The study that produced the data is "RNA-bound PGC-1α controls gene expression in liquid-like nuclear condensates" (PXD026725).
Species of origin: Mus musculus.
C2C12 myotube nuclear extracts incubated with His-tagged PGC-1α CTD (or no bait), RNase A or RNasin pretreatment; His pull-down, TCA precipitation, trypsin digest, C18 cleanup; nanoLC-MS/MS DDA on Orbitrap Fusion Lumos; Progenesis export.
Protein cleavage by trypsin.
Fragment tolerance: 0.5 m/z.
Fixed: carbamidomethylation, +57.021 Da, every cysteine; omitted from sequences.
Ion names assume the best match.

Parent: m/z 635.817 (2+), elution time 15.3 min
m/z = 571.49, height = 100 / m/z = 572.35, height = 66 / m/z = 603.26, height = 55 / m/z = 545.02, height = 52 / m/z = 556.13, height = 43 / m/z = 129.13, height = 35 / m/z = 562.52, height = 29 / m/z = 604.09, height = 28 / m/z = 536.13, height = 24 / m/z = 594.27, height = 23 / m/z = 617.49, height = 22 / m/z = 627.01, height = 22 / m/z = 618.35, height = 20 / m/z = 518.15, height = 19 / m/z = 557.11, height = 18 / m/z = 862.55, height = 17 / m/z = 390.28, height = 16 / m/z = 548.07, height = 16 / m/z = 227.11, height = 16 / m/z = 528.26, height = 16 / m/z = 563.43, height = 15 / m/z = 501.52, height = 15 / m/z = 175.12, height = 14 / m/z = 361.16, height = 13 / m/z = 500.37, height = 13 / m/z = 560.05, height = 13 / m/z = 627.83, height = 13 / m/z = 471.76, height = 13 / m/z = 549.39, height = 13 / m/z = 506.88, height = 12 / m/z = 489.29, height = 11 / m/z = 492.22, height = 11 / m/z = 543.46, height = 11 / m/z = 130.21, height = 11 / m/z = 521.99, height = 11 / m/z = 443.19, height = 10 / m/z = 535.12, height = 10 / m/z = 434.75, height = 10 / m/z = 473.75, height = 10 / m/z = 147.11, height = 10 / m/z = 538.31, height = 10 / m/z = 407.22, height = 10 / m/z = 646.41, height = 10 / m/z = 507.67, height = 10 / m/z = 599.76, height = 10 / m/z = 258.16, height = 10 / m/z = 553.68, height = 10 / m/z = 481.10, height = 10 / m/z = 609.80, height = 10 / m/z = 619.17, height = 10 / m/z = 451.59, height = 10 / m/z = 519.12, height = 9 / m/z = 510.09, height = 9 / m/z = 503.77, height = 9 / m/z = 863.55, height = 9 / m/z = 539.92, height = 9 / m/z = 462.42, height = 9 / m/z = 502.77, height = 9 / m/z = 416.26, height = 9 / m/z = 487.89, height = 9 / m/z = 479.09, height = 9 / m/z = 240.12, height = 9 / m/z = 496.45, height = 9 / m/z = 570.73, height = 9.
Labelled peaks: y1-18 (129.13) | y1 (147.11) | y2-18 (258.16) | y3 (390.28) | b5-18 (492.22) | y8^2 (496.45) | y4-18 (500.37) | y4 (518.15) | y9^2 (545.02) | y10-18^2 (571.49) | prec-18^2 (627.01) | y5 (646.41) | y7 (862.55)
Rank 1: [Gln->pyro-Glu]-QAPETDKKNEK [99%]
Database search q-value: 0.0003
Source protein: Protein LYRIC (Mtdh, Q80WJ7)
Position in protein: 150-160
Observed mass: 1269.619 Da
Order not fixed by the main ion series: Q1-A2, T5-D6, N9-E10